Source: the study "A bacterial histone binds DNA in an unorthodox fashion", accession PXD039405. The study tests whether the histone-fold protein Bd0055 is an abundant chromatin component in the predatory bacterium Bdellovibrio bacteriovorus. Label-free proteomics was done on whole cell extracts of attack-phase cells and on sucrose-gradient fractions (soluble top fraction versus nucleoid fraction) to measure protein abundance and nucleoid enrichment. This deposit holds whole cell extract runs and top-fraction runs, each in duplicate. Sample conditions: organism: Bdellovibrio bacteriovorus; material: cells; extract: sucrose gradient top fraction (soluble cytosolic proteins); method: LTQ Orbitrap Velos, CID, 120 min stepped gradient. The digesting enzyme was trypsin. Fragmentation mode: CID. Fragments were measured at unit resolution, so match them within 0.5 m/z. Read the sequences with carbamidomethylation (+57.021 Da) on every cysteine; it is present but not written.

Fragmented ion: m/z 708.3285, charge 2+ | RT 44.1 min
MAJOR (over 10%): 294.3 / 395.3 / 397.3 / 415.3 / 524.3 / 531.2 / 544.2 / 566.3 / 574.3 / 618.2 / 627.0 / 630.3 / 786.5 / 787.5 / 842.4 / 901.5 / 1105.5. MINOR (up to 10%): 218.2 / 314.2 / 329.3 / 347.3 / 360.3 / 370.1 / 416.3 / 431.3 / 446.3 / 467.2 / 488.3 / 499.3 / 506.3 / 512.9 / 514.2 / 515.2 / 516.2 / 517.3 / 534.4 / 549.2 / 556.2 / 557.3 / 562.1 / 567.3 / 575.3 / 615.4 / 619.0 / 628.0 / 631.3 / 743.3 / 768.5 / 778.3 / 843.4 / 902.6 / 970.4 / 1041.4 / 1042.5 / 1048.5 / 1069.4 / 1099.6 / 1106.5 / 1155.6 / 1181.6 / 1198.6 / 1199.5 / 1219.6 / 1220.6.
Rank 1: VPNGM(ox)DPDQVEAK
Probability correct: 99%
PTMs: oxidation on M5; Molecular formula: C58H94N16O23S; Calculated monoisotopic mass: 1414.6398 Da; Backbone bonds with an ion: 9 of 12
Marked peaks: 786.5 (y_7), 787.5 (y_7 isotope), 630.3 (b_6), 574.3 (y_5), 842.4 (b_8), 901.5 (y_8), 1105.5 (y_10), 294.3 (b_3-NH3), 1219.6 (y_11), 1198.6 (b_11), 902.6 (y_8 isotope), 970.4 (b_9), 557.3 (y_5-NH3), 631.3 (b_6 isotope), 329.3 (y_3-H2O), 446.3 (y_4), 1220.6 (y_11 isotope), 575.3 (y_5 isotope), 515.2 (b_5), 1199.5 (b_11 isotope), 347.3 (y_3), 1048.5 (y_9), 218.2 (y_2), 1106.5 (y_10 isotope), 1181.6 (b_11-NH3), 768.5 (y_7-H2O), 1069.4 (b_10), 843.4 (b_8 isotope)